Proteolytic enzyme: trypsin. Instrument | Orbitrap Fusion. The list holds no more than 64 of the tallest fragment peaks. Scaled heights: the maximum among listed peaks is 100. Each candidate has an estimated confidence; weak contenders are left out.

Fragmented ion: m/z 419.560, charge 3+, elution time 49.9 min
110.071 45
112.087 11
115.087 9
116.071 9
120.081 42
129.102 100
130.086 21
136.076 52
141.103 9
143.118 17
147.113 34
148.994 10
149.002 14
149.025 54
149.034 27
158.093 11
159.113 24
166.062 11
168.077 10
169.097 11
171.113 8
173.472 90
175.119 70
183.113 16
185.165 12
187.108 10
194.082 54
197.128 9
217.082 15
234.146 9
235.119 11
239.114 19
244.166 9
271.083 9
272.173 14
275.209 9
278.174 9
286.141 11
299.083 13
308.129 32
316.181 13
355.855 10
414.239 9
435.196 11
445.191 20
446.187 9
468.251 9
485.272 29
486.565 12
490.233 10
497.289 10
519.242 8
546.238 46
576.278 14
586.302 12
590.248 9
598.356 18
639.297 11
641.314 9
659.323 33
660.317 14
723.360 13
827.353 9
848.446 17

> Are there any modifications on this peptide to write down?
Yes, list carboxymethylation on C10.

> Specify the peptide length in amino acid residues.
A total of 11 residues.

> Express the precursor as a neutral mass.
Evaluating 3 × (m/z − 1.00728) gives 1255.658 Da.

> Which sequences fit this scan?
KAVDALLTHC[+58.0055]K
ID confidence: 0.99

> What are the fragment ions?
110.07: Imm-H; 129.10: y1-H2O; 130.09: y1-NH3; 141.10: b3-H2O++; 147.11: y1; 183.11: b2-NH3; 286.14: internal-AVD; 308.13: y2; 414.24: b4; 445.19: y3; 468.25: b5-NH3; 485.27: b5; 546.24: y4; 598.36: b6; 641.31: y5-H2O; 659.32: y5

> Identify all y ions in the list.
y1, y2, y3, y4 and y5.